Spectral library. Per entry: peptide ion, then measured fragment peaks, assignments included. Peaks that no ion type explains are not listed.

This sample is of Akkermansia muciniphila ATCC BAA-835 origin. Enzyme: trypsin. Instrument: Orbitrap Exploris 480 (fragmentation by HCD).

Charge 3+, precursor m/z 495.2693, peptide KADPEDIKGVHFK
101.1077 -> 704 a1, 102.0551 -> 1705 imm. E, 110.0713 -> 1856 imm. H, 120.0808 -> 1005 imm. F
129.1022 -> 10000 y1-H2O, 130.0866 -> 1201 y1-NH3, 147.1130 -> 2315 y1, 294.1806 -> 1235 y2
298.1398 -> 1038 b3-NH3, 315.1656 -> 1844 b3, 342.1295 -> 1173 int(DPE), 349.7030 -> 599 y6-NH3++
358.2151 -> 1143 y6++, 414.7575 -> 2799 y7++, 431.2409 -> 901 y3, 457.1576 -> 864 int(DPED)
489.5917 -> 1613 parent-NH3+++, 576.3132 -> 1014 y10-H2O++, 585.3187 -> 5607 y10++, 587.3294 -> 4867 y5
639.2599 -> 1240 b6-NH3, 642.8335 -> 817 y11++, 656.2869 -> 3334 b6, 678.3525 -> 1254 y12++
715.4217 -> 2277 y6, 769.3740 -> 583 b7
Assignment confidence: very high

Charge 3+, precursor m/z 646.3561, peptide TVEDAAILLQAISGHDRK
101.0710 -> 901 imm. Q, 102.0550 -> 441 imm. E, 110.0713 -> 829 imm. H, 129.1023 -> 2114 y1-H2O
147.1128 -> 353 y1, 173.1285 -> 10000 a2, 201.1235 -> 3238 b2, 227.1764 -> 319 int(IL)
258.1077 -> 528 int(DAA), 303.2136 -> 702 y2, 316.1142 -> 482 int(EDA), 371.1927 -> 580 int(DAAI)
497.7548 -> 350 y9-NH3++, 506.2732 -> 309 y9++, 562.8128 -> 578 y10++, 612.3234 -> 636 y5
619.3559 -> 1196 y11++, 675.8963 -> 970 y12++, 699.3541 -> 1690 y6, 711.4174 -> 886 y13++
746.9417 -> 922 y14++, 804.4462 -> 1066 y15++, 804.9467 -> 1154 y15++ isotope, 812.4377 -> 1489 y7
859.9643 -> 664 y16-H2O++, 860.4617 -> 890 y16-NH3++, 868.9709 -> 4399 y16++, 883.4735 -> 1831 y8
994.5137 -> 452 y9-NH3, 1011.5352 -> 2224 y9, 1124.6166 -> 1997 y10, 1237.6969 -> 1356 y11
Assignment confidence: very high

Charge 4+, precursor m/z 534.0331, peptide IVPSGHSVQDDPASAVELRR
110.0715 -> 1553 imm. H, 175.1188 -> 1404 y1, 185.1647 -> 5933 a2, 213.1599 -> 2000 b2
222.6552 -> 498 y3++, 228.1344 -> 1206 int(VQ), 333.5286 -> 664 y9+++, 379.1712 -> 804 int(PSGH)
466.2028 -> 689 int(PSGHS), 480.9945 -> 1214 y18++++, 481.2460 -> 1064 y18++++ isotope, 499.7908 -> 10000 y9++
557.3038 -> 1467 y10++, 560.6217 -> 1211 y15+++, 579.6259 -> 1084 y16+++, 608.6379 -> 1630 y17+++
614.8176 -> 1296 y11++, 640.9895 -> 7541 y18+++, 670.3359 -> 843 y12-NH3++, 678.8481 -> 2275 y12++
728.3825 -> 1742 y13++, 771.8964 -> 3737 y14++, 868.9383 -> 521 y16++, 912.4547 -> 1104 y17++
Assignment confidence: very high

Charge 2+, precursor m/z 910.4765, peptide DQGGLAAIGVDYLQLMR
101.0710 -> 1001 imm. Q, 104.0530 -> 1498 imm. M, 136.0758 -> 1329 imm. Y, 175.1185 -> 669 y1
228.1350 -> 518 int(GGL), 244.0928 -> 1403 b2, 299.1714 -> 588 int(GGLA), 301.1146 -> 486 b3
341.1099 -> 592 b4-NH3, 358.1360 -> 1373 b4, 419.2441 -> 462 y3, 443.2267 -> 1021 a5
454.1954 -> 489 b5-NH3, 471.2194 -> 635 b5, 524.2524 -> 497 b6-H2O, 542.2556 -> 995 b6
547.3036 -> 576 y4, 595.2797 -> 919 b7-H2O, 596.2740 -> 483 b7-NH3, 613.2949 -> 1659 b7
660.3833 -> 473 y5, 823.4519 -> 1454 y6, 938.4783 -> 2002 y7, 1037.5480 -> 1317 y8
1076.5632 -> 635 y9-H2O, 1094.5686 -> 10000 y9, 1207.6509 -> 4941 y10, 1278.6873 -> 4270 y11
1349.7242 -> 3696 y12, 1576.8608 -> 667 y15
Assignment confidence: very high

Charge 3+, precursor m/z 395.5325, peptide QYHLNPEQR
101.0710 -> 1239 a1, 110.0712 -> 4386 imm. H, 136.0753 -> 1159 imm. Y, 175.1190 -> 3411 y1
256.1343 -> 1886 y4-H2O++, 265.1400 -> 5238 y4++, 274.1186 -> 945 b2-H2O, 286.1509 -> 1069 y2-NH3
303.1773 -> 6686 y2, 319.6561 -> 1381 b5-H2O++, 320.1496 -> 1082 b5-NH3++, 365.1916 -> 949 int(HLN)
411.1769 -> 3429 b3-H2O, 412.1615 -> 7438 b3-NH3, 414.2106 -> 4252 y3-H2O, 429.1888 -> 1637 b3
432.2193 -> 4412 y3, 447.2365 -> 1060 y7++, 462.2462 -> 895 int(HLNP), 511.2586 -> 1018 y4-H2O
512.2444 -> 931 y4-NH3, 524.2578 -> 838 b4-H2O, 525.2444 -> 2837 b4-NH3, 529.2728 -> 10000 y4
639.2891 -> 3944 b5-NH3, 756.3995 -> 1619 y6
Assignment confidence: very high

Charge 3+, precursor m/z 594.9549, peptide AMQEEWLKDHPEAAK
101.0710 -> 3074 imm. Q, 104.0529 -> 1893 imm. M, 129.1022 -> 5224 y1-H2O, 147.1126 -> 1498 y1
159.0917 -> 1979 imm. W, 175.0901 -> 8847 a2, 203.0848 -> 2816 b2, 289.1854 -> 1580 y3
515.2813 -> 5532 y5, 571.2747 -> 2022 y14+++, 597.8129 -> 2246 y10++, 652.3360 -> 2826 y6
662.3392 -> 3225 y11++, 717.8485 -> 1546 y12-H2O++, 726.8575 -> 5669 y12++, 767.3642 -> 2220 y7
781.8795 -> 3769 y13-H2O++, 782.3747 -> 10000 y13-NH3++, 783.3631 -> 1523 b13++, 790.8879 -> 5709 y13++
895.4646 -> 3062 y8, 1008.5380 -> 2650 y9
Assignment confidence: very high